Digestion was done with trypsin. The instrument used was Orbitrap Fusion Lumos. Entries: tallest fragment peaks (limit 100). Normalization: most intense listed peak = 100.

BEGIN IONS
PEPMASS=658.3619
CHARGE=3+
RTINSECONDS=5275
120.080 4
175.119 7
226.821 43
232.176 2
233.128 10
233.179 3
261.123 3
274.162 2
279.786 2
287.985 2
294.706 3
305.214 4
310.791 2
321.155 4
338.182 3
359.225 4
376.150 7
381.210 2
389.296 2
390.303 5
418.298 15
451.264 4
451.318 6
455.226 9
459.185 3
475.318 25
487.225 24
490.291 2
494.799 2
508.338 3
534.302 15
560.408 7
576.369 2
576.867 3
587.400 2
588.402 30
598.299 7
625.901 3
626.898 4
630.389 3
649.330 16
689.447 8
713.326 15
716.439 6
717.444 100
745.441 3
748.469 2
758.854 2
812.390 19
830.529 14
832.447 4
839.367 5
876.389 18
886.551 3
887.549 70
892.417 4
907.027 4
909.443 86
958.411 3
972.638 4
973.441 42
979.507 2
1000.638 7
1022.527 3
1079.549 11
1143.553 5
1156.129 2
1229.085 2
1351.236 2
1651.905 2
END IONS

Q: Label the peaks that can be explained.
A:
175.119 → y1
338.182 → y2
451.264 → y3
598.299 → y4
713.326 → y5
876.389 → y6
973.441 → y7
487.225 → y7^2
1143.553 → y9
418.298 → b1
475.318 → b2
588.402 → b3
717.444 → b4
830.529 → b5
887.549 → b6
1000.638 → b7
321.155 → y2-NH3
534.302 → y4-CH4SO
649.330 → y5-CH4SO
812.390 → y6-CH4SO
909.443 → y7-CH4SO
455.226 → y7-CH4SO^2
1022.527 → y8-CH4SO
1079.549 → y9-CH4SO
390.303 → a1
560.408 → a3
689.447 → a4
972.638 → a7
233.128 → int PY-CO
261.123 → int PY
376.150 → int PYD
305.214 → intact tag

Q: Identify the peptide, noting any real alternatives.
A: (tmtpro)-IGLELGLPYDM(ox)LYR (confident)

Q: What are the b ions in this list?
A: b1, b2, b3, b4, b5, b6 and b7.

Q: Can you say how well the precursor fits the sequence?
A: Expected m/z 658.3628; deviation -1.3 ppm.

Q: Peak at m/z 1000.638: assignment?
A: You are looking at b7 at m/z 1000.638, which corresponds to the first 7 residues (IGLELGL), charge 1+.

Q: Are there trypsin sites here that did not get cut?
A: None were missed.